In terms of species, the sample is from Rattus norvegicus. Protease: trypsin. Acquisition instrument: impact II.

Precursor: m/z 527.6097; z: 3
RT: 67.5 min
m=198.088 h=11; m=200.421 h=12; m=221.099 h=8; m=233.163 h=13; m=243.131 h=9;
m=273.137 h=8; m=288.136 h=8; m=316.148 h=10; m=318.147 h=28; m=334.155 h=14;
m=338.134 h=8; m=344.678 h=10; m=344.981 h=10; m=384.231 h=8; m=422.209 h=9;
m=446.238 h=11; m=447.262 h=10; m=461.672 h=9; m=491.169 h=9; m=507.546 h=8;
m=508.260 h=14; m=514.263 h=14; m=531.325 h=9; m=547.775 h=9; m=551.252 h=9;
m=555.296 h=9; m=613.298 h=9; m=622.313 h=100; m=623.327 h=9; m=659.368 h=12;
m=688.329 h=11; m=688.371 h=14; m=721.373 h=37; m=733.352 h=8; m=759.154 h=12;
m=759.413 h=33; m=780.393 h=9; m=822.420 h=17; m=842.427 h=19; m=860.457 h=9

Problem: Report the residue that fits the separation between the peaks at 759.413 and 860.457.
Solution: Delta = 101.044; match: threonine (T) (residue mass 101.048).

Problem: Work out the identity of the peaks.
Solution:
int PGY	318.147
int WF	334.155
b8-NH3++	422.209
b4	446.238
y3	508.260
y4	622.313
b6	688.371
y5	721.373
b7	759.413
y6	822.420
b8-H2O	842.427
b8	860.457

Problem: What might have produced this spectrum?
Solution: KPGYLEATVNWFR (prob. 99%)

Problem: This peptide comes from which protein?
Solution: inorganic diphosphatase (Ppa2, D4A830), residues 222 to 234.

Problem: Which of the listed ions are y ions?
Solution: y3, y4, y5 and y6.

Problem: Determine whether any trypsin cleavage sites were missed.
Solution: No.